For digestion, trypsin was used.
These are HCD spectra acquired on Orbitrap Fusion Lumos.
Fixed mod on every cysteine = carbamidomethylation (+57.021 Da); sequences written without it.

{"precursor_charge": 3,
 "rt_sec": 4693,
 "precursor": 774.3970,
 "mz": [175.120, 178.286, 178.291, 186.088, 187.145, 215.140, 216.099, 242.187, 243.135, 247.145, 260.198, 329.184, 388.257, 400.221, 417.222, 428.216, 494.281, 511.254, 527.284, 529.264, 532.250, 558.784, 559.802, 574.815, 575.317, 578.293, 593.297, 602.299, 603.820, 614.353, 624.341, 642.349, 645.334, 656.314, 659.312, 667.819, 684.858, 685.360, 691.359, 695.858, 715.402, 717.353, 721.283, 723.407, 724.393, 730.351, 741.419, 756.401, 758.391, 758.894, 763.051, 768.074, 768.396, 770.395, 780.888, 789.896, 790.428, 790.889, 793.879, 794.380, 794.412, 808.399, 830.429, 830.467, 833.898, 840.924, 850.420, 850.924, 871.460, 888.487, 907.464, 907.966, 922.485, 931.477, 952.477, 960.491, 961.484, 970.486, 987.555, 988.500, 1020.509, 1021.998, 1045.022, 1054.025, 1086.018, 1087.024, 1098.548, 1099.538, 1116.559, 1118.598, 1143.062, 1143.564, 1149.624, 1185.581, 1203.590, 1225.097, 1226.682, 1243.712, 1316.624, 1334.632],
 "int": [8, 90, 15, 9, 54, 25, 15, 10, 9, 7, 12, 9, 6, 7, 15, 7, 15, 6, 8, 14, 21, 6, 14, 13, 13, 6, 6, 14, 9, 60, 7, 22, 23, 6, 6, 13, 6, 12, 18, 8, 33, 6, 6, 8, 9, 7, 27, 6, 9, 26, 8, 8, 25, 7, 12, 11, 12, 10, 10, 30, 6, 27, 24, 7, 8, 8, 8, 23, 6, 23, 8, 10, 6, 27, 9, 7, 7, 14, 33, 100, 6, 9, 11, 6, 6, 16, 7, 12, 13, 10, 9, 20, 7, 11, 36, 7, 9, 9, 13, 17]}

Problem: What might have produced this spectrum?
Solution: TLNAEIVFVMSQGTDTPEQLK
ID confidence: 0.99

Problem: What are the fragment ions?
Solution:
260.20,y2
388.26,y3
614.35,y5
715.40,y6
830.43,y7
931.48,y8
988.50,y9
1116.56,y10
558.78,y10²⁺
1203.59,y11
602.30,y11²⁺
1334.63,y12
667.82,y12²⁺
717.35,y13²⁺
790.89,y14²⁺
961.48,y17²⁺
1054.03,y19²⁺
215.14,b2
329.18,b3
400.22,b4
529.26,b5
642.35,b6
741.42,b7
888.49,b8
987.56,b9
1118.60,b10
242.19,y2-H2O
970.49,y9-H2O
1098.55,y10-H2O
1099.54,y10-NH3
1185.58,y11-H2O
593.30,y11-H2O²⁺
1316.62,y12-H2O
659.31,y12-NH3²⁺
952.48,y17-H2O²⁺
1045.02,y19-H2O²⁺
511.25,b5-H2O
624.34,b6-H2O
723.41,b7-H2O
724.39,b7-NH3
871.46,b8-NH3
187.15,a2
768.40,precursor-H2O³⁺
186.09,internal NA
216.10,internal SQ
243.14,internal EI
247.15,internal VF
428.22,internal LNAE

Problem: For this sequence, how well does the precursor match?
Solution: m/z calculated: 774.3946. Resulting error: +3.1 ppm.

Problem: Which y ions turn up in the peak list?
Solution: y2, y3, y5, y6, y7, y8, y9, y10, y11, y12, y13, y14, y17 and y19.